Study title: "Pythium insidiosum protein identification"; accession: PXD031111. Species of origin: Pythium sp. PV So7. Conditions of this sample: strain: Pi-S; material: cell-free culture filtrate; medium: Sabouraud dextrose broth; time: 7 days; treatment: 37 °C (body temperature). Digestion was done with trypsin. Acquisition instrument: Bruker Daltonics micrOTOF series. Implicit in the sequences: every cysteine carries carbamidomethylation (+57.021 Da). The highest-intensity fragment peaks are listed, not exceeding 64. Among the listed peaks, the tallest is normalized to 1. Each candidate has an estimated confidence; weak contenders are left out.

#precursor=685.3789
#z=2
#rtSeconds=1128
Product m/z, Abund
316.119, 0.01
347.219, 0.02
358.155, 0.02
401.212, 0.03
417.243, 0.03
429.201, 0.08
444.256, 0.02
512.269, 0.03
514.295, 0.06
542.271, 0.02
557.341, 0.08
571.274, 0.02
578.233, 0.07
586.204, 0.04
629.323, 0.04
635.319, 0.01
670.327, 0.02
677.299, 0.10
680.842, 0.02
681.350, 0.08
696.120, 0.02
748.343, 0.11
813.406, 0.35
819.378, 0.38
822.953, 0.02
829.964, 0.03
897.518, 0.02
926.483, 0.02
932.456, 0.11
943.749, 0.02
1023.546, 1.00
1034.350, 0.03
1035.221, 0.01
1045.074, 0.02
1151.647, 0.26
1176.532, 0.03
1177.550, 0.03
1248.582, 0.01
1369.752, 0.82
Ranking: {"AFKPLPSPDELR": "99%"}
Modifications: none; Chemical formula: C63H100N16O18; Explained intensity: 45%; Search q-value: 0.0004
Peak assignments: y3 (417.24); b4 (444.26); y9++ (512.27); b5 (557.34); y5 (629.32); y7 (813.41); y8 (926.48); y9 (1023.55); y10 (1151.65)